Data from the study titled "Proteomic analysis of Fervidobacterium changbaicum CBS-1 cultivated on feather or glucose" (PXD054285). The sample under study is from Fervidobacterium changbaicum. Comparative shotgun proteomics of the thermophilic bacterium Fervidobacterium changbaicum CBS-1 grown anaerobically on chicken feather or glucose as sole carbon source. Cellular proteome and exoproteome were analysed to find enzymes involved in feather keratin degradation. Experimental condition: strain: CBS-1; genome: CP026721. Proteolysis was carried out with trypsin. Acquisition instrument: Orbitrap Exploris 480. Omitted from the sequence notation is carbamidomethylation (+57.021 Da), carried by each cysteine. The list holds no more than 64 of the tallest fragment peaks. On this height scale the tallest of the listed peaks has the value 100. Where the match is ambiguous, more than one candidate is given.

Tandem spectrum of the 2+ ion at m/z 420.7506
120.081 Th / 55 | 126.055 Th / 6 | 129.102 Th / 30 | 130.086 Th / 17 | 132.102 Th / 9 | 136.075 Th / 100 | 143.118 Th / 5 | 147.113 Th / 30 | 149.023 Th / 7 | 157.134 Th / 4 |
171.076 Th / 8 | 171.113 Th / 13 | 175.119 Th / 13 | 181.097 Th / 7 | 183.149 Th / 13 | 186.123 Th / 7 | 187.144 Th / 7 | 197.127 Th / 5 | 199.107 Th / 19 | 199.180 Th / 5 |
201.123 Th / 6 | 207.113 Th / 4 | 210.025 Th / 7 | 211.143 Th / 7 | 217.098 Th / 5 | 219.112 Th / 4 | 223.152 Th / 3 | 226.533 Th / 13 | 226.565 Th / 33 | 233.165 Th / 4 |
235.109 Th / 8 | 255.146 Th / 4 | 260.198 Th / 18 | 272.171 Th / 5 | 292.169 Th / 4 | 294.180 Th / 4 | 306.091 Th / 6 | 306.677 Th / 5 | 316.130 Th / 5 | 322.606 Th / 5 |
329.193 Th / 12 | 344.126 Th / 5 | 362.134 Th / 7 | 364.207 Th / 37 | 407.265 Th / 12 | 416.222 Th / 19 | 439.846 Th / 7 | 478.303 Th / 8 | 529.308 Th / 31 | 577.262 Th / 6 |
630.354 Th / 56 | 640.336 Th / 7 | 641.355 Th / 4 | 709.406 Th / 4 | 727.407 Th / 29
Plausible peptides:
1. LPTLSGPR | tentative
2. IPTLSGPR | tentative
These differ only by I and L, which have the same mass.
Measured neutral mass: 839.487 Da
Fragment assignments, assuming the first: 630.35 is y6 | 364.21 is y7^2 | 529.31 is y5 | 727.41 is y7 | 416.22 is y4 | 183.15 is a2 | 175.12 is y1 | 407.27 is b4-18 | 329.19 is y3 | 211.14 is b2 | 306.68 is y6-18^2 | 272.17 is y2 | 294.18 is b3-18 | 255.15 is y2-17